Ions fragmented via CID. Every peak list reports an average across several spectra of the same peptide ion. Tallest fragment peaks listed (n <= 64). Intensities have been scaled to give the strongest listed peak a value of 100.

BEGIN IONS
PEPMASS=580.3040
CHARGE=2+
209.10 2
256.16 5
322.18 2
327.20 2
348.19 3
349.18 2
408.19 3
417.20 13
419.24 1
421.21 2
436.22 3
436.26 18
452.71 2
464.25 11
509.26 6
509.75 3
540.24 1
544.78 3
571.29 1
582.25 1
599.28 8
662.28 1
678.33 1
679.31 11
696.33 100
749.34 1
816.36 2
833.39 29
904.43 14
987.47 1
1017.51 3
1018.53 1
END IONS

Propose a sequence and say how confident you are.
#1 AALAHPYFNR (confidence 0.99)

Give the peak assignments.
436.22 -> y3; 599.28 -> y4; 696.33 -> y5; 833.39 -> y6; 417.20 -> y6^2; 904.43 -> y7; 452.71 -> y7^2; 1017.51 -> y8; 509.26 -> y8^2; 544.78 -> y9^2; 256.16 -> b3; 327.20 -> b4; 464.25 -> b5; 582.25 -> y4-NH3; 679.31 -> y5-NH3; 816.36 -> y6-NH3; 436.26 -> a5; 571.29 -> p-H2O^2; 209.10 -> int. AH; 322.18 -> int. LAH; 509.75 -> y8^2 13C; 1018.53 -> y8 13C

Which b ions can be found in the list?
b3, b4 and b5.

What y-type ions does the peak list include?
y3, y4, y5, y6, y7, y8 and y9.

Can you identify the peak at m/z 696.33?
mz=696.33; ion=y5; description=the last 5 residues (PYFNR), charge 1+

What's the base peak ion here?
Peak at m/z 696.33, assigned y5: the last 5 residues (PYFNR), charge 1+.